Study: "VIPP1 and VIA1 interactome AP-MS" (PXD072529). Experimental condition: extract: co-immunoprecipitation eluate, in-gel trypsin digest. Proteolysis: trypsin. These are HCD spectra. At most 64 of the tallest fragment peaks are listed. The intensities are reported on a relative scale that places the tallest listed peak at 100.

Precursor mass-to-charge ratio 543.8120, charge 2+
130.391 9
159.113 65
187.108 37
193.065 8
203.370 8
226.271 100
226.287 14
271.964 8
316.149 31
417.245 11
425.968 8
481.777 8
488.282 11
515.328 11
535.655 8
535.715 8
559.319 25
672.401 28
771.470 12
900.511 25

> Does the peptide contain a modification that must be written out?
Modifications to report: none.

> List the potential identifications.
SVEVLAAAGAAK
Estimated confidence: 0.99

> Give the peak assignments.
417.245 = y5, 488.282 = y6, 559.319 = y7, 672.401 = y8, 771.470 = y9, 900.511 = y10, 187.108 = b2, 316.149 = b3, 159.113 = a2

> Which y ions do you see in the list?
y5, y6, y7, y8, y9 and y10.

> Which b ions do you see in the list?
b2 and b3.